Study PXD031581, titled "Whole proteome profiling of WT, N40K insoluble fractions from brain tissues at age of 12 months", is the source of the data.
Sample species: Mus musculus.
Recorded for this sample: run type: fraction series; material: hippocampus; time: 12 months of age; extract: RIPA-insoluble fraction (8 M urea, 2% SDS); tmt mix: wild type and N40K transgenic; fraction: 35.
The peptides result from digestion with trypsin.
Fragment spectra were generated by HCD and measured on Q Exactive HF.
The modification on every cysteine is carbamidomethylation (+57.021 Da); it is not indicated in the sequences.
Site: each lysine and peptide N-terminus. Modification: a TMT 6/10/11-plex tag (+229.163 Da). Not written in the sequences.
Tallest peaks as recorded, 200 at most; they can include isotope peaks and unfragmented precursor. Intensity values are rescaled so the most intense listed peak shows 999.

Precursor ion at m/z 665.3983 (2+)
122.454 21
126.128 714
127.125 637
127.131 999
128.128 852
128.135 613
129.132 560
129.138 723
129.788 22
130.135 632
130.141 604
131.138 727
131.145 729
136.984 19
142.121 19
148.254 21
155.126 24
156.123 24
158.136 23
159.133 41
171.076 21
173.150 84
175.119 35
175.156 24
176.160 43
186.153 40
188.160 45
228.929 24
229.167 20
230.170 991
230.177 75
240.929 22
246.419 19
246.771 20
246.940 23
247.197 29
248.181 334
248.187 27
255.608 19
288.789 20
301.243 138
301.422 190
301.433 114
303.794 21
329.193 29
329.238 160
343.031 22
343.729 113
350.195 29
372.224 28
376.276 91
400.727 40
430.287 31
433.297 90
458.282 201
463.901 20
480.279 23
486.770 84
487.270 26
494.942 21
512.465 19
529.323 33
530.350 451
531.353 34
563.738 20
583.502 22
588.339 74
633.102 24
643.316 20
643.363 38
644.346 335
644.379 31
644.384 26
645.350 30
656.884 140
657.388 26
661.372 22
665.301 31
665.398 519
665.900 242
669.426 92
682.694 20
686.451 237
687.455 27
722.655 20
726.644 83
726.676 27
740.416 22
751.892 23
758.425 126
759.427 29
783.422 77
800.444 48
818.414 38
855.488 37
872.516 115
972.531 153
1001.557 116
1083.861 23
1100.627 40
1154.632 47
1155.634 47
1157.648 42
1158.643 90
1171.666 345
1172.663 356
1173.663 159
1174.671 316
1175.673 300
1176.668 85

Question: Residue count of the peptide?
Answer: Its length is 8 residues.

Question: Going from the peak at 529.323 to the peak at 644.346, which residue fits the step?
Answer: The observed gap, 115.023, agrees with the residue mass of aspartate (D), 115.027.

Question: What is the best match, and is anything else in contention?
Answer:
#1 VEADRPGK [very strong, 99%]

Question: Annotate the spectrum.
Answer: y1 = 376.276, y2 = 433.297, y3 = 530.350, y4 = 686.451, y4²⁺ = 343.729, y6 = 872.516, y7 = 1001.557, b1 = 329.238, b2 = 458.282, b3 = 529.323, b4 = 644.346, b5 = 800.444, b5²⁺ = 400.727, y4-NH3 = 669.426, y6-NH3 = 855.488, b5-NH3 = 783.422, a1 = 301.243, a2 = 430.287, precursor-NH3²⁺ = 656.884, precursor²⁺ = 665.398, whole tag = 230.170, tag reporter = 126.128, tag reporter = 127.125, tag reporter = 127.131, tag reporter = 128.128, tag reporter = 128.135, tag reporter = 129.132, tag reporter = 129.138, tag reporter = 130.135, tag reporter = 130.141, tag reporter = 131.138, tag reporter = 131.145, y3 M+1 = 531.353, b4 M+1 = 645.350, precursor-NH3²⁺ M+1 = 657.388, precursor²⁺ M+1 = 665.900, y4 M+1 = 687.455

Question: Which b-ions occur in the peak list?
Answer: b1, b2, b3, b4 and b5.

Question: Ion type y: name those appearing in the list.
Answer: y1, y2, y3, y4, y6 and y7.

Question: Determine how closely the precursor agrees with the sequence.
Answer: The m/z should be 665.3982 in theory, so the error is +0.2 ppm.